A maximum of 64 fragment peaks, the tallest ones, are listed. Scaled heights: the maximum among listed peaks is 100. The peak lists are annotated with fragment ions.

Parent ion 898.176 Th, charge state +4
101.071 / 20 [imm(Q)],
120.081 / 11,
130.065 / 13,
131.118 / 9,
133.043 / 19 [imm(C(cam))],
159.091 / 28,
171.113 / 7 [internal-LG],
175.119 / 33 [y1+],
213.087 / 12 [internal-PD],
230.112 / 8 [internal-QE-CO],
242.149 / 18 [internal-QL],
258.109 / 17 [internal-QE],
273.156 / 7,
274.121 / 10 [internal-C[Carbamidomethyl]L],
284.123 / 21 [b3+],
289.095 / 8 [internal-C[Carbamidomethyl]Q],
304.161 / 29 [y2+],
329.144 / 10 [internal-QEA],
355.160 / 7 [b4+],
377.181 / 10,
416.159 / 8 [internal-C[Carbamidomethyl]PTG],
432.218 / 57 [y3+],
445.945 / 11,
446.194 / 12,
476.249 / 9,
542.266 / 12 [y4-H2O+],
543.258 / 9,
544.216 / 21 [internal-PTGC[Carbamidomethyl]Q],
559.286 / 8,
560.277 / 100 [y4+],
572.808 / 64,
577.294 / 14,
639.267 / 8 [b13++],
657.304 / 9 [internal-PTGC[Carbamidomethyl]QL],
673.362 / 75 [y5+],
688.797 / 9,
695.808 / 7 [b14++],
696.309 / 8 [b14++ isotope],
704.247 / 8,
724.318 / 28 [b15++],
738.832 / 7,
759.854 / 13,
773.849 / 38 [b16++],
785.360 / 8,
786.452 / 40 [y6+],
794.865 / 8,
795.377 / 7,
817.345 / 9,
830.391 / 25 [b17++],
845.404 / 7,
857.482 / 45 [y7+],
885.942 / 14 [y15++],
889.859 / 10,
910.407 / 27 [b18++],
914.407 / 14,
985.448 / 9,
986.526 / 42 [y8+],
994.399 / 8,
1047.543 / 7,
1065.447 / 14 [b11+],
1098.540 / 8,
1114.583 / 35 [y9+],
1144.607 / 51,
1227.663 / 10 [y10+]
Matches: {"APDAGGC[Carbamidomethyl]LHADPDLGVLC[Carbamidomethyl]PTGC[Carbamidomethyl]QLQEALLQQER": "99%"}
Mods: carbamidomethylation on C7, carbamidomethylation on C18 and carbamidomethylation on C22 | Elemental formula: C149H241N45O52S3 | Calculated mass: 3588.6759 Da | Matched intensity: 68% | Cleavages seen: 19 of 32 | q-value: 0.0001 | Neutral mass: 3588.675 Da

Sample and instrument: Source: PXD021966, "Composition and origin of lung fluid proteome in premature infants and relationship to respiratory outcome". The sample derives from Homo sapiens. The sample: material: blood plasma; clinical group: intubated premature infant with lung injury. The peptides come from proteins digested with trypsin. The spectra come from Q Exactive, and fragmentation was by HCD.